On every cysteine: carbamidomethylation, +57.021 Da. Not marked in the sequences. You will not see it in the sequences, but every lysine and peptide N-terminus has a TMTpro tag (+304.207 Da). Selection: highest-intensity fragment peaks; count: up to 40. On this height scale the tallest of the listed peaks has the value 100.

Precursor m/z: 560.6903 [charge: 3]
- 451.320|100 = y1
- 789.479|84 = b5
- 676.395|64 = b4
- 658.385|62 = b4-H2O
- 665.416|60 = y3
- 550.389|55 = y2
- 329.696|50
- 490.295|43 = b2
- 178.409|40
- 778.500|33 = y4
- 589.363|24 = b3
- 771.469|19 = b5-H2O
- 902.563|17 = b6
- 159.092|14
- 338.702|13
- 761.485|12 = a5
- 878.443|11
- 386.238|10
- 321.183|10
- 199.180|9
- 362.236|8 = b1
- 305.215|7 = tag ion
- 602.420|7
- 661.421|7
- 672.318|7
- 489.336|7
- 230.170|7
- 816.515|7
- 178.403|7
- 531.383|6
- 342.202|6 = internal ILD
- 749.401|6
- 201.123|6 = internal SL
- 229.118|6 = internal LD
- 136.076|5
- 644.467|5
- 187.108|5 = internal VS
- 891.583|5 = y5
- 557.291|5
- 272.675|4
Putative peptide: GQVSLILDVK
Estimated confidence: 99%
Calculated monoisotopic mass: 1679.0479 Da; Precursor mass error: +0.7 ppm; Matched intensity: 72%; Cleavages seen: 9 of 9; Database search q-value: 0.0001; Measured neutral mass: 1679.049 Da

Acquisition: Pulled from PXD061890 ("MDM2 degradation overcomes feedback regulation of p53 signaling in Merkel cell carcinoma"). The sample is from Homo sapiens. Enzyme used for proteolysis: trypsin. The spectra come from Orbitrap Fusion Lumos, and fragmentation was by HCD.